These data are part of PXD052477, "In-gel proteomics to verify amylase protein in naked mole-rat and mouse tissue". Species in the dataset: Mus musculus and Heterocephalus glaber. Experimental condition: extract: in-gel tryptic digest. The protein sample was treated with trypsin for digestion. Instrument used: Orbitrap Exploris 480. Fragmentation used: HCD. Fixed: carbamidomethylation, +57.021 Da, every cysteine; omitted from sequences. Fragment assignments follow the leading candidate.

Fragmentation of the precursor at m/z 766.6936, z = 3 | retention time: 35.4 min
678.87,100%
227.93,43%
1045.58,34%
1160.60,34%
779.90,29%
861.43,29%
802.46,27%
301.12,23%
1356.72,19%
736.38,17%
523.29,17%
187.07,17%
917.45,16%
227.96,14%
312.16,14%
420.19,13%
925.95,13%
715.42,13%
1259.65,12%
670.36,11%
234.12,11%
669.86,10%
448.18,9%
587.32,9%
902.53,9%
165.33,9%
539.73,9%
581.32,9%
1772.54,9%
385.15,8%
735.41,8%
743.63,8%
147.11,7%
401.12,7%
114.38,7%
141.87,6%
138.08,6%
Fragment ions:
- 587.32: y5
- 715.42: y6
- 802.46: y7
- 1045.58: y10
- 523.29: y10²⁺
- 1160.60: y11
- 1356.72: y13
- 678.87: y13²⁺
- 736.38: y14²⁺
- 779.90: y15²⁺
- 861.43: y16²⁺
- 925.95: y17²⁺
- 187.07: b2
- 301.12: b3
- 448.18: b4
- 669.86: y13-H2O²⁺
- 670.36: y13-NH3²⁺
- 420.19: a4
- 312.16: internal-DPV
First choice: ADNFEYSDPVDGSVSKNQGLR, 0.99
Modified residues: none
Formula: C97H148N28O37
Error: +1.3 ppm
Explained intensity: 69%
Bonds covered: 12 of 20
Measured neutral mass: 2297.059 Da
Order not fixed by the main ion series: A1-D2, P9-V10, G12-V14, N17-R21